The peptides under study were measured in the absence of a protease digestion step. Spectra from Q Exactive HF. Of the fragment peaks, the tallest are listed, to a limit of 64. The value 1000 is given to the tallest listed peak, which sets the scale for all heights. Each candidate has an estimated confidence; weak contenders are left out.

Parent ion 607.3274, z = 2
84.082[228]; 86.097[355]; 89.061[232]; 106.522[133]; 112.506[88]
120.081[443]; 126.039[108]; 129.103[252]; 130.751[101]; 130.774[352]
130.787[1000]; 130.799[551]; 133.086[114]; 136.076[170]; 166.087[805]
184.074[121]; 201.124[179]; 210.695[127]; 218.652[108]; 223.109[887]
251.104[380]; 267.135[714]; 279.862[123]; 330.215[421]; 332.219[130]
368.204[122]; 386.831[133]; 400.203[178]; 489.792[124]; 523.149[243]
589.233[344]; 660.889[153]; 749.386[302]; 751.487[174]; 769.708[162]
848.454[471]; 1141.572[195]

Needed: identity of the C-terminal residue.
That is phenylalanine (F).

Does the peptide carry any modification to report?
No modifications to list.

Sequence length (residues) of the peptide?
Its length is 10 residues.

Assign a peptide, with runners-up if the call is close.
SYLEKQVVTF
Confidence: 99%

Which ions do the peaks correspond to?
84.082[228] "immonium K-NH3"; 86.097[355] "immonium L/I"; 89.061[232] "unassigned"; 106.522[133] "unassigned"; 112.506[88] "unassigned"
120.081[443] "immonium F"; 126.039[108] "unassigned"; 129.103[252] "unassigned"; 130.751[101] "unassigned"; 130.774[352] "unassigned"
130.787[1000] "unassigned"; 130.799[551] "unassigned"; 133.086[114] "unassigned"; 136.076[170] "immonium Y"; 166.087[805] "y1"
184.074[121] "unassigned"; 201.124[179] "internal VT"; 210.695[127] "unassigned"; 218.652[108] "unassigned"; 223.109[887] "a2"
251.104[380] "b2"; 267.135[714] "y2"; 279.862[123] "unassigned"; 330.215[421] "unassigned"; 332.219[130] "unassigned"
368.204[122] "unassigned"; 386.831[133] "unassigned"; 400.203[178] "unassigned"; 489.792[124] "unassigned"; 523.149[243] "unassigned"
589.233[344] "unassigned"; 660.889[153] "unassigned"; 749.386[302] "b6"; 751.487[174] "unassigned"; 769.708[162] "unassigned"
848.454[471] "b7"; 1141.572[195] "unassigned"

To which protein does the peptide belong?
Tetratricopeptide repeat protein 27 (TTC27, Q6P3X3), residues 68 to 77.

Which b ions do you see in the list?
b2, b6 and b7.

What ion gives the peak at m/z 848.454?
Peak at m/z 848.454, assigned b7: the first 7 residues (SYLEKQV), charge 1+.

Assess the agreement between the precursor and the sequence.
We calculate m/z 607.3268, so the error is +1.0 ppm.